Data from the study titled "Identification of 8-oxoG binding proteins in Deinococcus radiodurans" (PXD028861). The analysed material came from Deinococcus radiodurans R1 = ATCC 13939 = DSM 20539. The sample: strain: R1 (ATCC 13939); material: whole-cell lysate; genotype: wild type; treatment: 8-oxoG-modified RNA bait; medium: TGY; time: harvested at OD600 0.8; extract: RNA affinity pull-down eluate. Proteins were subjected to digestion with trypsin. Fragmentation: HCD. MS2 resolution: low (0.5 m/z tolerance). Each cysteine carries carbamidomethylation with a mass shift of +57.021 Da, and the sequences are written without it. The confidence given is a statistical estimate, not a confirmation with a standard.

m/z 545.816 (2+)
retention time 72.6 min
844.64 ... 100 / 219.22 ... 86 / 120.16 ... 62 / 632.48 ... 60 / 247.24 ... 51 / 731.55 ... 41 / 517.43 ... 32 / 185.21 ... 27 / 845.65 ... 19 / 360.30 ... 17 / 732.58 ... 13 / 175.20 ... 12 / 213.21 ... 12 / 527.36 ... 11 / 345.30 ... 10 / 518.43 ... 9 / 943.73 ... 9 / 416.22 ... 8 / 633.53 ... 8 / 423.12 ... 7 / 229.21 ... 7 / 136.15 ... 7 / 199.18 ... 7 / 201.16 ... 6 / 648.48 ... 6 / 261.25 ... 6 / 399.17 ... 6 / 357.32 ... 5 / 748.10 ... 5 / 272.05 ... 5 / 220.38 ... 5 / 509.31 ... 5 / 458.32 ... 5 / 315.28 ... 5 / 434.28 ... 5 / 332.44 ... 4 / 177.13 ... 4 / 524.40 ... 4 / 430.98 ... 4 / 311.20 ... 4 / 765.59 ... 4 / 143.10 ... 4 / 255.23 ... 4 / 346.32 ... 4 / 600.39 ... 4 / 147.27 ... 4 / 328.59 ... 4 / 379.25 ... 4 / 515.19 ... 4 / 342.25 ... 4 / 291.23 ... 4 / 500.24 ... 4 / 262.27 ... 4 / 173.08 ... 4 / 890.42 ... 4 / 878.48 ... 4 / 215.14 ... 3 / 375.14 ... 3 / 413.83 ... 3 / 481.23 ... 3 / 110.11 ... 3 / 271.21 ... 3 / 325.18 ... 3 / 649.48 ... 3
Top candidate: FVLVDTAGIR [0.99]
Modified residues: none | Chemical formula: C50H83N13O14 | Share of listed intensity explained: 62% | Backbone bonds with an ion: 8 of 9 | Species: Deinococcus radiodurans | Precursor neutral mass: 1089.617 Da
Assigned peaks:
y8	844.64
a2	219.22
y6	632.48
b2	247.24
y7	731.55
y5	517.43
y8 isotope	845.65
b3	360.30
y7 isotope	732.58
y1	175.20
y3	345.30
y5 isotope	518.43
y9	943.73
y4	416.22
y6 isotope	633.53
b2-H2O	229.21
b3-H2O	342.25